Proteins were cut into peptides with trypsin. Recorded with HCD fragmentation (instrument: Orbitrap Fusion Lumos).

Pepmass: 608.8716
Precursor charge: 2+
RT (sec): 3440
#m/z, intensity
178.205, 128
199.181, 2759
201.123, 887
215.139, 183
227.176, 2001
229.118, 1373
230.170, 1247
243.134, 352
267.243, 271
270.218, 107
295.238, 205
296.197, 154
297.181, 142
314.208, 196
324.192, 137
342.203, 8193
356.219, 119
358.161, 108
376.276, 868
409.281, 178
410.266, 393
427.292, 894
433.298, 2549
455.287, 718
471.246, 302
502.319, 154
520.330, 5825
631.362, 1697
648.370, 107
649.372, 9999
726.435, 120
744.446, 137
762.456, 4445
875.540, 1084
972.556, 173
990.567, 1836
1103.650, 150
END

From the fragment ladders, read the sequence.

Precursor m/z 608.8716 at 2+ works out to 1215.729 Da neutral mass.

Take water plus a proton (19.018) as the start and read the y series from the C-terminus:
y1 376.276: +357.258 = K(+229.16)
y2 433.298: +57.022 = G
y3 520.330: +87.032 = S
y4 649.372: +129.042 = E
y5 762.456: +113.084 = L/I
y6 875.540: +113.084 = L/I
y7 990.567: +115.027 = D
y8 1103.650: +113.083 = L/I
Whole peptide (MH+) minus the last y ion: 113.09 = L/I

Reading from the N-terminal end, the b series starts at a proton (1.007):
b2 227.176: +226.169 = maybe L/I + L/I
b3 342.203: +115.027 = D
b4 455.287: +113.084 = L/I

The matching sequence is ILDLIESGK(tmt), which has a calculated mass of 1215.728 Da. The masses do not tell L from I, so that choice is not read from the ladders.

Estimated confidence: confident, 99%
Peak annotations:
y4+	649.37
b3+	342.20
y3+	520.33
y5+	762.46
a2+	199.18
y2+	433.30
b2+	227.18
y7+	990.57
y4-H2O+	631.36
int(LD)	229.12
whole tag	230.17
y6+	875.54
a4+	427.29
int(LD-CO)	201.12
y1+	376.28
b4+	455.29
int(IE)	243.13
int(DLIE)	471.25
a3+	314.21
int(IE-CO)	215.14
y7-H2O+	972.56
y3-H2O+	502.32
y8+	1103.65
b3-H2O+	324.19
y5-H2O+	744.45
int(LIE)	356.22